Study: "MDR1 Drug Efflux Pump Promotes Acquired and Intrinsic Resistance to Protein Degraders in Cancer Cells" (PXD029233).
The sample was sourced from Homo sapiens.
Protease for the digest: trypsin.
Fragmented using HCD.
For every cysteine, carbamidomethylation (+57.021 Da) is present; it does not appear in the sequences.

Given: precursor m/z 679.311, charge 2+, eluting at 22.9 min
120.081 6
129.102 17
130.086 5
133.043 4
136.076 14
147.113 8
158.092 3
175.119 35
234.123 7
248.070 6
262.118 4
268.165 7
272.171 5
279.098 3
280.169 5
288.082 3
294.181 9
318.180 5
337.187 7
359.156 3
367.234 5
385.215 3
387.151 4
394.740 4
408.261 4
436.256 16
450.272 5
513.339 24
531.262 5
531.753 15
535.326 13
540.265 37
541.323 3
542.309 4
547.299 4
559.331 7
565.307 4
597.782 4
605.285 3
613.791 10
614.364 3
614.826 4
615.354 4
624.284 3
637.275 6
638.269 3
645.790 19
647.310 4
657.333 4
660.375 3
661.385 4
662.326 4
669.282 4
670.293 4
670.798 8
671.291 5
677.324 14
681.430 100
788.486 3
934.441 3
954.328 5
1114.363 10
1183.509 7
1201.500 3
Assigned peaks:
175.119 y1 +R
559.331 y4 +IRD
540.265 y8++
597.782 y9++ +D
279.098 b2 +YD
1183.509 b9
158.092 y1-NH3
541.323 y4-H2O
542.309 y4-NH3
657.333 y5-NH3
934.441 y7-NH3
531.262 y8-H2O++
531.753 y8-NH3++
670.798 precursor-NH3++
136.076 immonium Y
Putative peptide: YDQNYDIRDR
ID confidence: high, 90%
PTMs: none
Molecular formula: C57H84N18O21
Bond coverage: 4 of 9
Order taken from the database: Q3-D6, I7-D9